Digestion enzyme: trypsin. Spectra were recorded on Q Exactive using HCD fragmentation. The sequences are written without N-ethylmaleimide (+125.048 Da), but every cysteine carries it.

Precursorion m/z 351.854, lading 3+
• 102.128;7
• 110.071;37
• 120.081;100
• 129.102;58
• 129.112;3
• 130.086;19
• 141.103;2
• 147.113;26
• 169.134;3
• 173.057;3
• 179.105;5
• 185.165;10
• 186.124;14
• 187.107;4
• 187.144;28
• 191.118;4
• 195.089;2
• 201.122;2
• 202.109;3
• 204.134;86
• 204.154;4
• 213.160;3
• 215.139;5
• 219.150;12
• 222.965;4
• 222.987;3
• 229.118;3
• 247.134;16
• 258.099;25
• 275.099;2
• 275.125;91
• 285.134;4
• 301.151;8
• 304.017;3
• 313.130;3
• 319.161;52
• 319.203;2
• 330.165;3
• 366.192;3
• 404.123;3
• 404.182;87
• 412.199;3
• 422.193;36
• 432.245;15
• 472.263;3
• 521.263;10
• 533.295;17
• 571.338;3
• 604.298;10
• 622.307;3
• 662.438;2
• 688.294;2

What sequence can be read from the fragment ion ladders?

A neutral mass of 1052.540 Da follows from the precursor at m/z 351.854 with charge 3+.

Series: y; read from: C-terminus; start: water plus a proton (19.018):
y1 147.113: +128.095 = K
y2 204.134: +57.021 = G
y3 319.161: +115.027 = D
y4 432.245: +113.084 = L/I
y5 533.295: +101.050 = T
MH+ minus the last y ion: 520.25 = an unread stretch

Stepping through the b ions from the N-terminus, beginning from a proton (1.007):
b2 275.125: +274.118 = a mass that would fit H + H
b3 422.193: +147.068 = F
b4 521.263: +99.070 = V
b5 622.307: +101.044 = T

The steps fix [gap 274.118]FVTLDGK, where a mass stands for residues that they leave open. I and L are not distinguished.

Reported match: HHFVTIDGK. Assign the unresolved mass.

274.118 Da is HH, whose residues add up to 274.118.
Total: 1052.540 Da calculated, 1052.540 Da from the precursor.

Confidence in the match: 99%
What each peak is: 147.113: y(1), 204.134: y(2), 319.161: y(3), 432.245: y(4), 533.295: y(5), 275.125: b(2), 422.193: b(3), 521.263: b(4), 622.307: b(5), 129.102: y(1)-18, 130.086: y(1)-17, 186.124: y(2)-18, 187.107: y(2)-17, 301.151: y(3)-18, 404.182: b(3)-18, 604.298: b(5)-18, 173.057: internal DG, 187.144: internal TI-28, 201.122: internal VT, 215.139: internal TI, 229.118: internal ID, 285.134: internal HF, 330.165: internal TID, 110.071: H immonium, 120.081: F immonium